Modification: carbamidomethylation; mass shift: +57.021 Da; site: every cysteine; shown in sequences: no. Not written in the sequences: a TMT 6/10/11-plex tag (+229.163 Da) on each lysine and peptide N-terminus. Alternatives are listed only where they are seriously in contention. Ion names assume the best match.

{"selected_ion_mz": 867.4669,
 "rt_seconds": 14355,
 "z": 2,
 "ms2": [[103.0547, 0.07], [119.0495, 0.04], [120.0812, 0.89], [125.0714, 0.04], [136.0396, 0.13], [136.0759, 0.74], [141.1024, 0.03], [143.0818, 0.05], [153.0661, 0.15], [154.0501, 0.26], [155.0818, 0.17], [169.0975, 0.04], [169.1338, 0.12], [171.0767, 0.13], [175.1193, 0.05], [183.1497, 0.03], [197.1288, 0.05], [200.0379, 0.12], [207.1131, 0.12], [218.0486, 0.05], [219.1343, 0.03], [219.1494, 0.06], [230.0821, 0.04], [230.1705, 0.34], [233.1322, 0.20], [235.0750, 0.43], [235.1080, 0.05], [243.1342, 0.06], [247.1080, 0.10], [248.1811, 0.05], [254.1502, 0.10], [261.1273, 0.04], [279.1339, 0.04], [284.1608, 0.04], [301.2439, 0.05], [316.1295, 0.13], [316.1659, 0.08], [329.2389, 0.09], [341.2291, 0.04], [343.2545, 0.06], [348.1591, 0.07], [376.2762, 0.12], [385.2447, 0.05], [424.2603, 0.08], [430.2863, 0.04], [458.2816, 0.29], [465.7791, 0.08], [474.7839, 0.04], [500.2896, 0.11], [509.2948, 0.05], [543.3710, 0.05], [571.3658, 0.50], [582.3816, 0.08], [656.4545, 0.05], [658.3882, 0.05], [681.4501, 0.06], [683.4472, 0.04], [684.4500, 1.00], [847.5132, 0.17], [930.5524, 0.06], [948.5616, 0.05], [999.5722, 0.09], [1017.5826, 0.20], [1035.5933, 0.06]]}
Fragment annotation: 219.1343 is y2, 329.2389 is b1, 458.2816 is b2, 571.3658 is b3, 684.4500 is b4, 847.5132 is b5, 948.5616 is b6, 1035.5933 is b7, 348.1591 is y3-H2O, 930.5524 is b6-H2O, 1017.5826 is b7-H2O, 301.2439 is a1, 430.2863 is a2, 543.3710 is a3, 656.4545 is a4, 207.1131 is int(SF-CO), 233.1322 is int(M(ox)I-CO), 235.0750 is int(SM(ox)), 235.1080 is int(SF), 243.1342 is int(EL), 261.1273 is int(M(ox)I), 120.0812 is imm F, 136.0759 is imm Y, 230.1705 is intact tag
Candidate peptides:
* VELIYTSFVSM(ox)IS, probability 0.99
Molecular formula: C77[13C]4H129N14[15N]O24S
Theoretical neutral mass: 1732.9160 Da
Precursor mass error: +1.9 ppm
Bonds covered: 8 of 12
Neutral mass: 1732.919 Da
Specificity: one end was not made by the enzyme
Residues the ladder does not order: F8-M11, I12-S13

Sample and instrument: In terms of species, the sample is from Emiliania huxleyi. Peptides were generated by digestion with trypsin. Recorded with HCD fragmentation (instrument: Q Exactive HF).